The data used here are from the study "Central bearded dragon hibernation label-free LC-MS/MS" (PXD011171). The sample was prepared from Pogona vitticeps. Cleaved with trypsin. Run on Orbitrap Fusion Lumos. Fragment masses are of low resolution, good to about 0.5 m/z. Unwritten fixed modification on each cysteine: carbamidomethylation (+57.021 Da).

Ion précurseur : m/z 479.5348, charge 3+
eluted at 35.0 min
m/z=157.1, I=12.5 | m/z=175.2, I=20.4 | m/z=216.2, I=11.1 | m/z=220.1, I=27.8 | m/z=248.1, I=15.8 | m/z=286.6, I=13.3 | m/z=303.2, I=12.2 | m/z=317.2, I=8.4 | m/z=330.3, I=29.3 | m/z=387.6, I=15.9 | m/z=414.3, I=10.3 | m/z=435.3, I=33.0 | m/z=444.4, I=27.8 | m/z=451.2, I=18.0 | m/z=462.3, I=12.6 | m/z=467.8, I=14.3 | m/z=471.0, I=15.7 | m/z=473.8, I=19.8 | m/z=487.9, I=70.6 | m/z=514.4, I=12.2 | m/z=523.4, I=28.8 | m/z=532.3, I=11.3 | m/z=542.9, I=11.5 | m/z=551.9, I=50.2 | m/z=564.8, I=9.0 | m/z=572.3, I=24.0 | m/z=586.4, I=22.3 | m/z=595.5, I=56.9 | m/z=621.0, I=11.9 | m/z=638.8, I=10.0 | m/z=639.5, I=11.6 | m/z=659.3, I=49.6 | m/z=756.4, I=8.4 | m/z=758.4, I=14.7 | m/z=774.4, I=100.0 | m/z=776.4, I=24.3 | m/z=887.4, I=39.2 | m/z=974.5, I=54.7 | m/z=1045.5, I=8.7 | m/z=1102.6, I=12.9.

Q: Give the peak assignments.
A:
774.4 y6
487.9 y8^2+
595.5 y11^2+
974.5 y8
551.9 y10^2+
659.3 y5
887.4 y7
435.3 y3
330.3 y5^2+
523.4 y9^2+
220.1 a2
444.4 y7^2+
572.3 y4
586.4 y11-18^2+
175.2 y1
473.8 prec-18^3+
387.6 y6^2+
248.1 b2
286.6 y4^2+
1102.6 y10
157.1 y1-18
514.4 y9-18^2+
542.9 y10-18^2+
532.3 b6-18
638.8 y12^2+
1045.5 y9
317.2 b3-18
756.4 y6-18

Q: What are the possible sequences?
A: CSSGASLDSHMER
Assignment confidence: 0.99
Competing matches: nothing close

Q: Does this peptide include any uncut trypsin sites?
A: No, none.

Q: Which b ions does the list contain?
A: b2.

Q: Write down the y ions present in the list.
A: y1, y3, y4, y5, y6, y7, y8, y9, y10, y11 and y12.

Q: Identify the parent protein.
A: Small G protein signaling modulator 1 isoform X1 (SGSM1, A0ABM5F281), residues 688 to 700.